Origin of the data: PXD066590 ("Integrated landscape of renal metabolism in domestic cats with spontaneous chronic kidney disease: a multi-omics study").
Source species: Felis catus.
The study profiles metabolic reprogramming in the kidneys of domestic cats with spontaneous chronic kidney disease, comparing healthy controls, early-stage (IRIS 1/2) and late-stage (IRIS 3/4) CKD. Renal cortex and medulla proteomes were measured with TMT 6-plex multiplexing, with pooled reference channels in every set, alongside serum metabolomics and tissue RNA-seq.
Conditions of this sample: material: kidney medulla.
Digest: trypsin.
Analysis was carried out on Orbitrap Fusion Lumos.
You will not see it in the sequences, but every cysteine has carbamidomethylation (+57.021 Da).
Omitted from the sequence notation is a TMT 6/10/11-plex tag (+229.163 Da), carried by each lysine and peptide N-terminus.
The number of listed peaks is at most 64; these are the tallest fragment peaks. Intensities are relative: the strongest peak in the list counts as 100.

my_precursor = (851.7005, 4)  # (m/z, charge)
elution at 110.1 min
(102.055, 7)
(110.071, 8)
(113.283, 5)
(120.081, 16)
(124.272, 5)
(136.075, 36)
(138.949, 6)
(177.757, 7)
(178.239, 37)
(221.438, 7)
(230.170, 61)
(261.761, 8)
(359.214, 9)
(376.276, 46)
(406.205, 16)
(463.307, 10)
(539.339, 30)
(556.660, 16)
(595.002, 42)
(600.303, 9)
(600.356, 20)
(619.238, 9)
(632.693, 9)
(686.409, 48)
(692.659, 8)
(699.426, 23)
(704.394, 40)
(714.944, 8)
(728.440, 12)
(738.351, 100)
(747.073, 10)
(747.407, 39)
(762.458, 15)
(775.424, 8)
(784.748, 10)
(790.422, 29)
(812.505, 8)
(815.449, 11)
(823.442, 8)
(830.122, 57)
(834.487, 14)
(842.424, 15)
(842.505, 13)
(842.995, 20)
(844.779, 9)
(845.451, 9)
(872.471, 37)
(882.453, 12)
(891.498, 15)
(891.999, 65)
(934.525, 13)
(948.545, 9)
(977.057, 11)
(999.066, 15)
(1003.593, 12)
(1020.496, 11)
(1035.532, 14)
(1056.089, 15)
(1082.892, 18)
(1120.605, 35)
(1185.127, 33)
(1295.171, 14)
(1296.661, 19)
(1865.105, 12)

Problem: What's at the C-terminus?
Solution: Lysine, symbol K.

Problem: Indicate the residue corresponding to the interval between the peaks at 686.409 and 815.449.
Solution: The gap equals 129.040 and corresponds to glutamate (E), which has a residue mass of 129.043.

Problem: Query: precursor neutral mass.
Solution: It comes to 3402.773 Da, via (m/z − 1.00728) × 4.

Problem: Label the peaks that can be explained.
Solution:
376.276	y1
539.339	y2
686.409	y3
815.449	y4
872.471	y5
1035.532	y6
728.440	b8 2+
834.487	b10 2+
556.660	b10 3+
891.999	b11 2+
595.002	b11 3+
948.545	b12 2+
632.693	b12 3+
999.066	b13 2+
1056.089	b14 2+
704.394	b14 3+
1120.605	b15 2+
747.407	b15 3+
1185.127	b16 2+
790.422	b16 3+
844.779	b17 3+
1295.171	b18 2+
102.055	imm E
120.081	imm F
136.075	imm Y
230.170	intact tag

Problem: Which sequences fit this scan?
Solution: {"TKPIWTRNPDDITNEEYGEFYK": "99%"}

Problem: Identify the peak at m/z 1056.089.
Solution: m/z 1056.089 represents b14 2+, namely the first 14 residues (TKPIWTRNPDDITN), charge 2+.

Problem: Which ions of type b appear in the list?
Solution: b8, b10, b11, b12, b13, b14, b15, b16, b17 and b18.

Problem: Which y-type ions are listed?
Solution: y1, y2, y3, y4, y5 and y6.

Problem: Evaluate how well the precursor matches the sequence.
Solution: The expected m/z is 851.6999, making the error +0.7 ppm.